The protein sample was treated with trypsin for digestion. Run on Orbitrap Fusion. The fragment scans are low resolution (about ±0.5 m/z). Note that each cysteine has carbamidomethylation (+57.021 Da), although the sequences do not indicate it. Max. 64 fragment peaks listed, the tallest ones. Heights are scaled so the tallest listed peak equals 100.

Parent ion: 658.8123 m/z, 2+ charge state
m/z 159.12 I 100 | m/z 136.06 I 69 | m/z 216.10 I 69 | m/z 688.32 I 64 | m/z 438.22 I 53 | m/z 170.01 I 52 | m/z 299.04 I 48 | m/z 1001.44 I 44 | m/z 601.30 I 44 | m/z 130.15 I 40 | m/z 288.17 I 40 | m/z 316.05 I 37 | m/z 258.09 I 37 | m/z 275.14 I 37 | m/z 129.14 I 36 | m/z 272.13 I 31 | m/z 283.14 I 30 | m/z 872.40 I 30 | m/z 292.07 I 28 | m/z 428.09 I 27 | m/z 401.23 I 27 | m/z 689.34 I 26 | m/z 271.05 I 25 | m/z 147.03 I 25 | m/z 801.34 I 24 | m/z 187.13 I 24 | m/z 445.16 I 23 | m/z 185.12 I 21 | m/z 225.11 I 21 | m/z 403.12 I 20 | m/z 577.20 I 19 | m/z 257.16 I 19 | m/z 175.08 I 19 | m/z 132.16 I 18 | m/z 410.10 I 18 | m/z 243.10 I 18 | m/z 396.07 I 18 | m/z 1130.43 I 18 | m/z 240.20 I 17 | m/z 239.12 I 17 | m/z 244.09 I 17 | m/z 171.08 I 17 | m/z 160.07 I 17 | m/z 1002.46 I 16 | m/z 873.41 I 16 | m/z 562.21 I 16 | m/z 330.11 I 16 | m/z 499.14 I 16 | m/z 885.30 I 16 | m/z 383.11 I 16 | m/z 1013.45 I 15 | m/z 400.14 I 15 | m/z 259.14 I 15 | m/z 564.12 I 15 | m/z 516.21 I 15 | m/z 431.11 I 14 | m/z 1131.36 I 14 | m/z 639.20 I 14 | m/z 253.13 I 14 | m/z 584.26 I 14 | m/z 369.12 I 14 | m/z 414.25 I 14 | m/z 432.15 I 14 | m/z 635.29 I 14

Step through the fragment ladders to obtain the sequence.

With a charge of 2+, the precursor at m/z 658.8123 amounts to 1315.610 Da as a neutral molecule.

y ions: C-terminus first, starting mass water plus a proton (19.018):
y1 147.03: +128.01 = K/Q
y2 275.14: +128.11 = K/Q
y3 438.22: +163.08 = Y
y4 601.30: +163.08 = Y
y5 688.32: +87.02 = S
y6 801.34: +113.02 = L/I
y7 872.40: +71.06 = A
y8 1001.44: +129.04 = E
y9 1130.43: +128.99 = E
MH+ exceeds the last y ion by 186.19, corresponding to W

b fragments, read from the N-terminus, starting with one proton (1.007):
b2 316.05: +315.04 = perhaps E + W (order unknown)
b3 445.16: +129.11 = E
b4 516.21: +71.05 = A

Answer: the peptide is WEEAISYYQK, with calculated mass 1315.608 Da. The mass differences alone cannot distinguish L from I or K from Q.

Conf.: 99%
Fragment annotation:
y1-H2O	129.14
imm Y	136.06
y1	147.03
y2-H2O	257.16
y2-NH3	258.09
y2	275.14
a2	288.17
b2	316.05
y6++	401.23
y3	438.22
b3	445.16
b4	516.21
y4-NH3	584.26
y4	601.30
y5	688.32
y5 M+1	689.34
y6	801.34
y7	872.40
y7 M+1	873.41
y8	1001.44
y8 M+1	1002.46
y9	1130.43
y9 M+1	1131.36